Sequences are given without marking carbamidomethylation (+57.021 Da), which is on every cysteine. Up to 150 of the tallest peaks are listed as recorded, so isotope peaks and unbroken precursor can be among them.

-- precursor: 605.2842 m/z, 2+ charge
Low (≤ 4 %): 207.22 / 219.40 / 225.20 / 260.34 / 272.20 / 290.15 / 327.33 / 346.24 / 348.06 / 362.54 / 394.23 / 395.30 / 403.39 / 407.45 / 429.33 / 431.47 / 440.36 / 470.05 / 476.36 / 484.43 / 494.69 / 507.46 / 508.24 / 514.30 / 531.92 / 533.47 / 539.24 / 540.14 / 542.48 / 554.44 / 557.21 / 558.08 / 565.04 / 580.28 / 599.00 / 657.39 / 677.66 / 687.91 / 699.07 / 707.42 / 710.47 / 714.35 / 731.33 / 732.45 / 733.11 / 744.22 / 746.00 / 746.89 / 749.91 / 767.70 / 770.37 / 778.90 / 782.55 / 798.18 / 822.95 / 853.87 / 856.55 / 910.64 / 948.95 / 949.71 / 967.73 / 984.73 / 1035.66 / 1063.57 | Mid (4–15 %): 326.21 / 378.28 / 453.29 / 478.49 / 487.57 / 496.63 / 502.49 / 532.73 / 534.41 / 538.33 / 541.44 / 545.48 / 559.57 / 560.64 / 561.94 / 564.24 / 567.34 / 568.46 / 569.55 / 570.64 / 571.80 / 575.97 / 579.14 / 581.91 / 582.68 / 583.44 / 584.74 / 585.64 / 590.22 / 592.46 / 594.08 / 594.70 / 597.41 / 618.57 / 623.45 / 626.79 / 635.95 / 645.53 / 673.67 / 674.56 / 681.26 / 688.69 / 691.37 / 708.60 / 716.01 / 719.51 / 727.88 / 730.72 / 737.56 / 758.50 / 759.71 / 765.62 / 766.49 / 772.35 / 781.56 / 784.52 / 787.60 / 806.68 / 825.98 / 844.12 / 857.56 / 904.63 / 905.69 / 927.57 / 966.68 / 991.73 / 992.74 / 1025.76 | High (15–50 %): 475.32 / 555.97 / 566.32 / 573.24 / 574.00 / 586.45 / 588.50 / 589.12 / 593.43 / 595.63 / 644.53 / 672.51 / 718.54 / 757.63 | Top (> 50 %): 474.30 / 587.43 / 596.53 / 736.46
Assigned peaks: 474.30 y4, 587.43 y5, 644.53 y6, 757.63 y7, 904.63 y8, 991.73 y9, 453.29 b4, 566.32 b5, 623.45 b6, 736.46 b7, 272.20 y2-18, 538.33 a5, 596.53 p-18^2+, 475.32 y4 M+1, 567.34 b5 M+1, 588.50 y5 M+1, 645.53 y6 M+1, 737.56 b7 M+1, 758.50 y7 M+1, 905.69 y8 M+1
Top candidate: M[Oxidation]ASM[Oxidation]IGLPSDR
Confidence: confident
Mods: oxidation on M1 and oxidation on M4 | Formula: C48H84N14O18S2 | Mass error: +0.7 ppm | Matched intensity: 40% | Backbone bonds with an ion: 6 of 10 | Source protein: L-ascorbate peroxidase (SELMODRAFT_74674, D8QQI5) | Organism: Selaginella moellendorffii

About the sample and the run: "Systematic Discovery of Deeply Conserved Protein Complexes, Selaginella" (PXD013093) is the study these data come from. Sample organism: Selaginella moellendorffii. Conditions of this sample: run type: fraction series; material: green tissue; extract: native protein extract, size exclusion chromatography; fraction: SEC fraction 30. Digestion: trypsin. Instrument of acquisition: Orbitrap Fusion Lumos. Fragments were measured at unit resolution, so match them within 0.5 m/z.